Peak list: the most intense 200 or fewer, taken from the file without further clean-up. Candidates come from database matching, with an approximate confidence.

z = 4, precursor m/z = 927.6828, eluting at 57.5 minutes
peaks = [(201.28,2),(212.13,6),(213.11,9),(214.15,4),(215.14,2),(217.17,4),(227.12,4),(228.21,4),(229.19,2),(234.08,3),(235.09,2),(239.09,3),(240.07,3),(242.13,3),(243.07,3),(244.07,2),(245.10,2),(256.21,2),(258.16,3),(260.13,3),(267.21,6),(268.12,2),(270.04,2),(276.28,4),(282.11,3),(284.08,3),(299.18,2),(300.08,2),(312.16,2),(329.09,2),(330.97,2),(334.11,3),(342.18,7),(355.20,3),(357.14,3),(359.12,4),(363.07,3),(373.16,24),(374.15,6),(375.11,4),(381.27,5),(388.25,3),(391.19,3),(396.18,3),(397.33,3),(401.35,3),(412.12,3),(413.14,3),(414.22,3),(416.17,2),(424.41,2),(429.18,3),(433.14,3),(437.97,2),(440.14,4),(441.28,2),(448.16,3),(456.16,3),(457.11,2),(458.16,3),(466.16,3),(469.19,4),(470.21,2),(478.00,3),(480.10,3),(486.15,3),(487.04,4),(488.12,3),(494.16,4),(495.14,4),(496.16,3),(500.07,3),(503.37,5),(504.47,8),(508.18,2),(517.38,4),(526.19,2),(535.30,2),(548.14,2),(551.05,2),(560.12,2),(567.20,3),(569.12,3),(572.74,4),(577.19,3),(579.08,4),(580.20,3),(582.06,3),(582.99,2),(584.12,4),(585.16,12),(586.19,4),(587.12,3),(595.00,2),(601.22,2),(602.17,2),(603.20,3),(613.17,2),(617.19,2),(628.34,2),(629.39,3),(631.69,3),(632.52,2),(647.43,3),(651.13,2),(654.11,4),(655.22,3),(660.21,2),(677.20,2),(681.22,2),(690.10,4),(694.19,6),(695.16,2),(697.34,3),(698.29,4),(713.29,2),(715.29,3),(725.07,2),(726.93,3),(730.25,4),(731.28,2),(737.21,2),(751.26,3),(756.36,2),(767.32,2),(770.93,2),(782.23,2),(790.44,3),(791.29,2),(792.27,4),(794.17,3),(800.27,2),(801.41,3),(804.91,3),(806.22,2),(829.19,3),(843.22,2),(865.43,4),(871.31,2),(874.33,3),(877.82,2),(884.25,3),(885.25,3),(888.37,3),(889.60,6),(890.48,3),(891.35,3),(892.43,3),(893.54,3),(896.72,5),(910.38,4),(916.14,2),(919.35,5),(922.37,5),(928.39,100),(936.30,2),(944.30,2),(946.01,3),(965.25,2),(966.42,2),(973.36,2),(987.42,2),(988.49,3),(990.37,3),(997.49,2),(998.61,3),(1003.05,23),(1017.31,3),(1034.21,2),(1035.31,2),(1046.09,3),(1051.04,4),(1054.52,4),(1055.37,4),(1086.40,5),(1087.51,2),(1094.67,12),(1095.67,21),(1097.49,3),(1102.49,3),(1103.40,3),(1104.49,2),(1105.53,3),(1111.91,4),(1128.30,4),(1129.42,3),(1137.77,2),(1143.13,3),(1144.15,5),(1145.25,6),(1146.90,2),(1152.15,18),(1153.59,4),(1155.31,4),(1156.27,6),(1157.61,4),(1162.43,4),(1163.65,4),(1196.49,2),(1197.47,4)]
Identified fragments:
334.11	b3
373.16	y3
374.15	y3 isotope
448.16	b4
579.08	b5
585.16	y5
586.19	y5 isotope
694.19	b6
695.16	b6 isotope
751.26	b7
801.41	y7
888.37	y8
987.42	y9
1094.67	y20++
1102.49	y10
1162.43	b10
Possible peptides:
1) FGENMDGPWQMINPSPDVQLHVIDVSSEPDPEK, 99%
Elemental formula: C162H243N41O55S2; Monoisotopic mass: 3706.6920 Da; Precursor mass error: +2.7 ppm; Explained intensity: 11%; Backbone bonds with an ion: 13 of 32; Measured neutral mass: 3706.702 Da; Order taken from the database: F1-E3, P8-Q10, M11-N13, P14-I23, S27-E28, P29-D30, P31-K33

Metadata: Derived from Bacillus subtilis subsp. subtilis NCIB 3610 = ATCC 6051 = DSM 10. The sample: strain: NCIB 3610; material: pellicle biofilm cells; time: 28 h. Cleavage enzyme: trypsin. Fragmentation used: HCD. Expect fragment mass errors of up to 0.5 m/z.